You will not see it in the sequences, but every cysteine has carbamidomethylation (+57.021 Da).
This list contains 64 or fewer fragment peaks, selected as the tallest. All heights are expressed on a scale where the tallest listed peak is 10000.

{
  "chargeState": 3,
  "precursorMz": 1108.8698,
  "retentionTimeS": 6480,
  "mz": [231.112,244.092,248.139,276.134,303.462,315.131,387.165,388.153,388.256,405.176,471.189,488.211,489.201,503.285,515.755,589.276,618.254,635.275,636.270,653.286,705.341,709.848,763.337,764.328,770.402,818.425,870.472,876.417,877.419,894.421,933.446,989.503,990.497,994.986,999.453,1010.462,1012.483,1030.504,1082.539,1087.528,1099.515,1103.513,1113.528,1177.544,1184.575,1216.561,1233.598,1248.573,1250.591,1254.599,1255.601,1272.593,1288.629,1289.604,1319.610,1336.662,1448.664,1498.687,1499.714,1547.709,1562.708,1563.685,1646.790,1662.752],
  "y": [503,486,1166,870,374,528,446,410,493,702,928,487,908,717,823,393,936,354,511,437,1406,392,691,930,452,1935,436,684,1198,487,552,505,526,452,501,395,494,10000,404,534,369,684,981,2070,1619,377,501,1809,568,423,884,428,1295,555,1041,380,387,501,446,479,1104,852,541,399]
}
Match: QFETFQILNEKGEVVNEAAM[Oxidation]PDLSDDQLK
Match confidence: high
Alternatives: none close
Modifications: oxidation on M20
Molecular formula: C144H226N36O52S
Calculated mass: 3323.5868 Da
Error: +0.2 ppm
Intensity explained: 76%
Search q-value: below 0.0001
Organism: Bacillus atrophaeus
Measured neutral mass: 3323.588 Da
Ion assignments: 1030.504 = y9, 1177.544 = y10, 818.425 = y7, 1248.573 = y11, 1184.575 = y11-CH4SO, 705.341 = y6, 877.419 = b7-NH3, 248.139 = a2, 1562.708 = y14, 1319.610 = y12, 764.328 = b6-NH3, 489.201 = b4-NH3, 276.134 = b2, 515.755 = y9++, 503.285 = y4, 405.176 = b3, 763.337 = b6-H2O, 876.417 = b7-H2O, 1250.591 = b10, 933.446 = y8, 1646.790 = b14-NH3, 1087.528 = prec-CH4SO+++, 315.131 = NEA internal, 990.497 = b8-NH3, 636.270 = b5-NH3, 989.503 = b8-H2O, 1233.598 = b10-NH3, 1012.483 = y9-H2O, 388.256 = y3, 488.211 = b4-H2O, 894.421 = b7, 244.092 = NE internal, 1547.709 = b13-NH3, 994.986 = b17-NH3++, 387.165 = b3-H2O, 653.286 = b5, 388.153 = b3-NH3, 589.276 = y10++, 709.848 = b12-NH3++, 1448.664 = y13, 1336.662 = y24++, 635.275 = b5-H2O

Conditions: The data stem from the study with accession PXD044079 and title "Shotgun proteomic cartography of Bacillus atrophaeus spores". This one is from Bacillus atrophaeus ATCC 9372. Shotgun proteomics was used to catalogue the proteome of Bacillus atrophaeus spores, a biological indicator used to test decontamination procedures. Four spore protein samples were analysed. Sample conditions: strain: ATCC 9372; material: spores; extract: SDS-PAGE single band, trypsin digest. The peptides come from proteins digested with trypsin. Run on Q Exactive HF.